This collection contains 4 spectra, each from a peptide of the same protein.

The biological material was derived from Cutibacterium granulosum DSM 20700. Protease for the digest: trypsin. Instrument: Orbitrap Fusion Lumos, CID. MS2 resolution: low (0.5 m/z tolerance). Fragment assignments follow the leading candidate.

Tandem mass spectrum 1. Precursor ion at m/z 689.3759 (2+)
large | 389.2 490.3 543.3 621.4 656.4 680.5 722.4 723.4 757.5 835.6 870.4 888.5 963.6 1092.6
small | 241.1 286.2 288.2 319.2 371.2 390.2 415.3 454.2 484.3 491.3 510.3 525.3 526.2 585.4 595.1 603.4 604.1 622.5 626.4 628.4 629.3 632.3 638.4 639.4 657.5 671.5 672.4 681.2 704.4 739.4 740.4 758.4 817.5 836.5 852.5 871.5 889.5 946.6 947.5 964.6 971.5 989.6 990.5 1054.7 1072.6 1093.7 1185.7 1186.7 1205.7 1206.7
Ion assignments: 288.2 y(2), 389.2 y(3), 490.3 y(4), 621.4 y(5), 722.4 y(6), 835.6 y(7), 963.6 y(8), 1092.6 y(9), 1205.7 y(10), 286.2 b(3), 415.3 b(4), 543.3 b(5), 656.4 b(6), 757.5 b(7), 888.5 b(8), 989.6 b(9), 704.4 y(6)-H2O, 817.5 y(7)-H2O, 946.6 y(8)-NH3, 525.3 b(5)-H2O, 638.4 b(6)-H2O, 639.4 b(6)-NH3, 739.4 b(7)-H2O, 870.4 b(8)-H2O, 971.5 b(9)-H2O, 1072.6 b(10)-H2O, 1185.7 b(11)-H2O, 628.4 a(6), 603.4 y(5)-H2O or y(10)++, 680.5 parent-H2O++, 681.2 parent-NH3++, 390.2 y(3) isotope, 491.3 y(4) isotope, 622.5 y(5) isotope, 657.5 b(6) isotope, 723.4 y(6) isotope, 758.4 b(7) isotope, 836.5 y(7) isotope, 889.5 b(8) isotope, 964.6 y(8) isotope, 990.5 b(9) isotope, 1093.7 y(9) isotope, 1206.7 y(10) isotope
Assignment: TAIEQLTMTTLR
Certainty: very high, 99%

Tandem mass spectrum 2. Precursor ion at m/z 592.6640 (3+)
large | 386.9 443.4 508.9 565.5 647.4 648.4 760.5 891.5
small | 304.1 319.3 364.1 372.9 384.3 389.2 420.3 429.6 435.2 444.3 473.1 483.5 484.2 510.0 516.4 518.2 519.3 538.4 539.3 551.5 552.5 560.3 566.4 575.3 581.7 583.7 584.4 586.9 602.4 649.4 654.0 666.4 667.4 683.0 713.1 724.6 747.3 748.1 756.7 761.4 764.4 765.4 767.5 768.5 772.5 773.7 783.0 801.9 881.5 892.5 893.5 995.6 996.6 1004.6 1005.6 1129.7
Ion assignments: 647.4 y(5), 760.5 y(6), 891.5 y(7), 1004.6 y(8), 384.3 b(3), 538.4 b(5), 772.5 b(7), 386.9 b(7)++, 443.4 b(8)++, 508.9 b(9)++, 1129.7 b(10), 565.5 b(10)++, 539.3 b(5) isotope, 761.4 y(6) isotope, 892.5 y(7) isotope, 1005.6 y(8) isotope
Assignment: RLNPGPHLMLPFIDR
Certainty: very high, 99%

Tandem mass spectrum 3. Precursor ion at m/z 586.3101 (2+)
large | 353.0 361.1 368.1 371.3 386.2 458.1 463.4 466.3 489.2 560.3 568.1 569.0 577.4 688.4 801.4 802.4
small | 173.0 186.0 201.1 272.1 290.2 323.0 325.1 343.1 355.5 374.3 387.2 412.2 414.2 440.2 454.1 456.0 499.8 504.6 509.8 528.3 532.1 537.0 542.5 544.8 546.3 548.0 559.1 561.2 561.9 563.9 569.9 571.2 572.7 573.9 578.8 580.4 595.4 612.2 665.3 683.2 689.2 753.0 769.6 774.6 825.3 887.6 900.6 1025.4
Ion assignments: 290.2 y(2), 361.1 y(3), 489.2 y(4), 560.3 y(5), 688.4 y(6), 801.4 y(7), 900.6 y(8), 201.1 b(2), 272.1 b(3), 371.3 b(4), 612.2 b(6), 683.2 b(7), 466.3 b(5)-H2O, 595.4 b(6)-NH3, 665.3 b(7)-H2O, 173.0 a(2), 343.1 a(4) or y(3)-H2O, 577.4 parent-H2O++, 561.2 y(5) isotope, 689.2 y(6) isotope, 802.4 y(7) isotope
Assignment: EAAVLQAQADR
Certainty: very high, 99%

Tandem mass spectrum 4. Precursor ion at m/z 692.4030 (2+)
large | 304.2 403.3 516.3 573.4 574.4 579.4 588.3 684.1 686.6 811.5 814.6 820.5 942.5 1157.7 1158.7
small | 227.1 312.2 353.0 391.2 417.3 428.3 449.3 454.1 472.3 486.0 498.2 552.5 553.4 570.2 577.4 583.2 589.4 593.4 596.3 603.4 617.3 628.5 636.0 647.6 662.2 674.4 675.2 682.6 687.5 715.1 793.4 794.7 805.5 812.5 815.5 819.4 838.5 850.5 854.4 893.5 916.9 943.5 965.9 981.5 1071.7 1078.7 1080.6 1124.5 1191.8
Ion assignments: 304.2 y(2), 403.3 y(3), 516.3 y(4), 573.4 y(5), 686.6 y(6), 814.6 y(7), 942.5 y(8), 472.3 y(8)++, 1157.7 y(10), 579.4 y(10)++, 636.0 y(11)++, 227.1 b(2), 570.2 b(5), 811.5 b(7), 981.5 b(9), 1080.6 b(10), 553.4 b(5)-NH3, 793.4 b(7)-H2O, 850.5 b(8)-H2O, 1191.8 b(11)-H2O, 574.4 y(5) isotope, 687.5 y(6) isotope, 812.5 b(7) isotope, 815.5 y(7) isotope, 943.5 y(8) isotope, 1158.7 y(10) isotope
Assignment: IISQQQIGLVER
Certainty: very high, 99%

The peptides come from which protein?
Putative stomatin/prohibitin-family membrane protease subunit YbbK (H641_00342, U1GP23).

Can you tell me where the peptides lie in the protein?
IISQQQIGLVER (33-44), RLNPGPHLMLPFIDR (51-65), TAIEQLTMTTLR (117-128), EAAVLQAQADR (227-237).

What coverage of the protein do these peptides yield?
11% coverage, from 50 of 447 residues.